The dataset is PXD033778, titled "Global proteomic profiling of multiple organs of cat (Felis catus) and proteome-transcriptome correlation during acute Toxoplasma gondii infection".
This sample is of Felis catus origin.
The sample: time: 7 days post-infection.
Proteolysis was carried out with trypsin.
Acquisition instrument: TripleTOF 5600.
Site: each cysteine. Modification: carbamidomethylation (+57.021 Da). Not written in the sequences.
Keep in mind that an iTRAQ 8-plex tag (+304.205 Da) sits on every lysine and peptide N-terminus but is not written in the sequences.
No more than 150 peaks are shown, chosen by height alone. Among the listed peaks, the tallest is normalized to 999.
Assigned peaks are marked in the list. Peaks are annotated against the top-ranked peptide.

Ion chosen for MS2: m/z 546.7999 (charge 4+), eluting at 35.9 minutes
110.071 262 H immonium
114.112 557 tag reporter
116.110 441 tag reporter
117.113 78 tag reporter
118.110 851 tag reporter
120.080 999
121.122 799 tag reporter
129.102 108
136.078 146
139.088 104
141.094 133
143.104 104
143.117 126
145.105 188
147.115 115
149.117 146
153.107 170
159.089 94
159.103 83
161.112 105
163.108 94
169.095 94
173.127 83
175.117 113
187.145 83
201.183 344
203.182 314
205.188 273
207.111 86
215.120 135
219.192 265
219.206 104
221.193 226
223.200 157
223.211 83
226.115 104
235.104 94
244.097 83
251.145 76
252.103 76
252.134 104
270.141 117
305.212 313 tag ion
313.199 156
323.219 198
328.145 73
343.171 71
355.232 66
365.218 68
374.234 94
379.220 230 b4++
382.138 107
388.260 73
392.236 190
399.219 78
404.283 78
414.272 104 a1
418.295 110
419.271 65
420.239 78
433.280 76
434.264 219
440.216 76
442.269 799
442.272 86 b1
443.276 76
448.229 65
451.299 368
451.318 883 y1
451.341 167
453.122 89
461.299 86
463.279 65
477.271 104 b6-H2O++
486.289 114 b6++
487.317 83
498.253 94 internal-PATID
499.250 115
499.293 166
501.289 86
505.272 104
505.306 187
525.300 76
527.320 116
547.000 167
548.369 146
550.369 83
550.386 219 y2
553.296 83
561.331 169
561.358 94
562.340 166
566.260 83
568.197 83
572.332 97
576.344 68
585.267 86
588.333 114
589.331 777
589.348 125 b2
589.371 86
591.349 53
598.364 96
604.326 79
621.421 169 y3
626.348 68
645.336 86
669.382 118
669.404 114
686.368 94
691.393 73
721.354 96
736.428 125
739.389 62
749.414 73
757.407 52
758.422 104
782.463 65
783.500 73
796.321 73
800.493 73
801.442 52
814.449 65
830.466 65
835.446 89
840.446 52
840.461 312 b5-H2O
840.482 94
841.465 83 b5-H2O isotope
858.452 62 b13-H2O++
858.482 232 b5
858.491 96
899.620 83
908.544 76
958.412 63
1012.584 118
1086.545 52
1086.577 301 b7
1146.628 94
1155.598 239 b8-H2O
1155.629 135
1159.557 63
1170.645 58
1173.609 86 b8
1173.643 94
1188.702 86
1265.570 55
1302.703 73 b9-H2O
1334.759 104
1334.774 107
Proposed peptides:
  HFPATIDSFQDAVK (prob. 99%)
PTMs: only the fixed ones; Molecular formula: C86[13C]14H154N24[15N]2O28; Calculated monoisotopic mass: 2183.1836 Da; Bond coverage: 10 of 13; Neutral mass: 2183.170 Da